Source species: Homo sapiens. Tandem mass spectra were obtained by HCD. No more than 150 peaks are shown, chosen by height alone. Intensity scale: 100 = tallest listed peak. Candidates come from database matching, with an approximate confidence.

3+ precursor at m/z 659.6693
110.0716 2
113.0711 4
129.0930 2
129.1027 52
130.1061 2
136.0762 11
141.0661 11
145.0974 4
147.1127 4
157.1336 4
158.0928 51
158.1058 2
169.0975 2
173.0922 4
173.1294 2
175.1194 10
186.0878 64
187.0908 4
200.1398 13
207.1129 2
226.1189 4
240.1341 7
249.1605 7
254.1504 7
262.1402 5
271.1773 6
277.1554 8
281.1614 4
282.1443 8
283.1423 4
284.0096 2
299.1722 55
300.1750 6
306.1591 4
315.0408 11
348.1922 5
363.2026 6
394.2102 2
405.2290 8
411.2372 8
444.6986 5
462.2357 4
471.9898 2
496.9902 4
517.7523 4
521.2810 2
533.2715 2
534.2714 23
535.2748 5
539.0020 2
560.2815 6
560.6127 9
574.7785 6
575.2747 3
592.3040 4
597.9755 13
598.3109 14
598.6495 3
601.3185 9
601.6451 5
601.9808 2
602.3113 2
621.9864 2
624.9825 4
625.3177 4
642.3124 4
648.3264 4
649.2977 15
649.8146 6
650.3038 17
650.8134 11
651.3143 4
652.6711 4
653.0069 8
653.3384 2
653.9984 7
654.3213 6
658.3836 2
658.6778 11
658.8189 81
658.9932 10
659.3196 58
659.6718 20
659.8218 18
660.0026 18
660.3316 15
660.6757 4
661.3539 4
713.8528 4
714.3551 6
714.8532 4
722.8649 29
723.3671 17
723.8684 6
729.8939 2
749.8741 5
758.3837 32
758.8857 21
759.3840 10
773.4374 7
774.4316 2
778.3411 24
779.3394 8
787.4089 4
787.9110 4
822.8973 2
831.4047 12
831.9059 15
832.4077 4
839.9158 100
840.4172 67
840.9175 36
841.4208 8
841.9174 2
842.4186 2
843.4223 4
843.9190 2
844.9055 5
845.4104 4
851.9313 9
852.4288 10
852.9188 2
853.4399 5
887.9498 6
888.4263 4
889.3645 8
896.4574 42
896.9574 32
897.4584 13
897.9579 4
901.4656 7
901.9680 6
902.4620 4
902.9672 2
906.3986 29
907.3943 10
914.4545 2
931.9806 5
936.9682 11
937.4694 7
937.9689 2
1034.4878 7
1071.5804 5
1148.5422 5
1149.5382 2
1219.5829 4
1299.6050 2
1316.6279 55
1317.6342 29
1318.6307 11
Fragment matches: 136.0762 Imm-Y | 158.0928 a2 | 169.0975 int(PA) | 175.1194 y1 | 186.0878 b2 | 187.0908 b2 isotope | 200.1398 int(AK) | 249.1605 int(IY-CO) | 271.1773 a3 | 277.1554 int(IY) | 281.1614 b3-H2O | 282.1443 b3-NH3 | 283.1423 int(PAN) | 299.1722 b3 | 300.1750 b3 isotope | 306.1591 y2 | 348.1922 int(AIY) | 363.2026 int(YAK) | 405.2290 y3 | 411.2372 int(KPAN) | 444.6986 y7-H2O++ | 462.2357 b4 | 517.7523 y8++ | 533.2715 b5 | 534.2714 y4 | 535.2748 y4 isotope | 560.2815 y14+++ | 560.6127 y14+++ isotope | 574.7785 y9++ | 575.2747 y9++ isotope | 597.9755 y15+++ | 598.3109 y15+++ isotope | 598.6495 y15+++ 2nd isotope | 649.2977 y5 | 649.8146 y11-H2O++ | 650.3038 y11-NH3++ | 653.9984 parent-NH3+++ | 659.6718 parent+++ | 660.0026 parent+++ isotope | 660.3316 parent+++ 2nd isotope | 713.8528 b13-NH3++ | 714.3551 y12-NH3++ | 714.8532 y12-NH3++ isotope | 722.8649 y12++ | 723.3671 y12++ isotope | 723.8684 y12++ 2nd isotope | 749.8741 y13-NH3++ | 758.3837 y13++ | 758.8857 y13++ isotope | 759.3840 y13++ 2nd isotope | 778.3411 y6 | 779.3394 y6 isotope | 831.4047 y14-NH3++ | 831.9059 y14-NH3++ isotope | 832.4077 y14-NH3++ 2nd isotope | 839.9158 y14++ | 840.4172 y14++ isotope | 840.9175 y14++ 2nd isotope | 841.4208 y14++ 3rd isotope | 887.9498 y15-NH3++ | 896.4574 y15++ | 896.9574 y15++ isotope | 897.4584 y15++ 2nd isotope | 897.9579 y15++ 3rd isotope | 906.3986 y7 | 907.3943 y7 isotope | 931.9806 y16++ | 1034.4878 y8 | 1148.5422 y9 | 1149.5382 y9 isotope | 1219.5829 y10 | 1299.6050 y11-NH3 | 1316.6279 y11 | 1317.6342 y11 isotope | 1318.6307 y11 2nd isotope
Interpretation: NAIYAKPANKQEDEVMR
Certainty: very strong, 99%
Other candidates: none
PTMs: none; Elemental formula: C84H137N25O28S; Calculated mass: 1975.9786 Da; Mass error: +3.8 ppm; Explained intensity: 68%; Species: Homo sapiens; Precursor neutral mass: 1975.986 Da